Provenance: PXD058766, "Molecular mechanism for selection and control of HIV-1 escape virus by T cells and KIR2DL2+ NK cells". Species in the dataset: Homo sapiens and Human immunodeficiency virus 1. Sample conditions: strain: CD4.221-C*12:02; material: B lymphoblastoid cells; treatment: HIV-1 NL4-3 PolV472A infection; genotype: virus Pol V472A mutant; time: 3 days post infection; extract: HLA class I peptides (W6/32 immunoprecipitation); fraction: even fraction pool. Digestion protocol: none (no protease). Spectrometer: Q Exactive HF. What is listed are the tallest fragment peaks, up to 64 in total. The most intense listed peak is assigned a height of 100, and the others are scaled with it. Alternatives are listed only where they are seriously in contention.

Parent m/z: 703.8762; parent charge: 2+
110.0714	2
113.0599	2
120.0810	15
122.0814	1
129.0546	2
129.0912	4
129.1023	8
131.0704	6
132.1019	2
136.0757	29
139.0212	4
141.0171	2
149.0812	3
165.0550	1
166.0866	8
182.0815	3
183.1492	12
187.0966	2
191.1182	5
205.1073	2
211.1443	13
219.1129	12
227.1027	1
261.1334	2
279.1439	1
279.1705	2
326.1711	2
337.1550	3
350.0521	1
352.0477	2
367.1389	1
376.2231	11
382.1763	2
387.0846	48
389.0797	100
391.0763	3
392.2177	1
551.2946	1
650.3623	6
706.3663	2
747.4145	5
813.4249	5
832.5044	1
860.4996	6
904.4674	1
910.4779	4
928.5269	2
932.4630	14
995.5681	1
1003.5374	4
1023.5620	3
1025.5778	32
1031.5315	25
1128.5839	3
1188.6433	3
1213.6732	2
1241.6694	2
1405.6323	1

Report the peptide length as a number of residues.
12 amino acid residues.

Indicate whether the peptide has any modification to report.
Negative.

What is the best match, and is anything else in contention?
* FAYPARPEVPIF, 0.99

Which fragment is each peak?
[(166.0866, "y1"), (279.1705, "y2"), (376.2231, "y3"), (928.5269, "y8"), (1025.5778, "y9"), (1188.6433, "y10"), (219.1129, "b2"), (382.1763, "b3"), (706.3663, "b6"), (932.4630, "b8"), (1031.5315, "b9"), (1128.5839, "b10"), (1241.6694, "b11"), (191.1182, "a2"), (904.4674, "a8"), (1003.5374, "a9"), (1213.6732, "a11"), (326.1711, "int PEV"), (551.2946, "int PARPE"), (650.3623, "int PARPEV"), (120.0810, "imm(F)"), (136.0757, "imm(Y)")]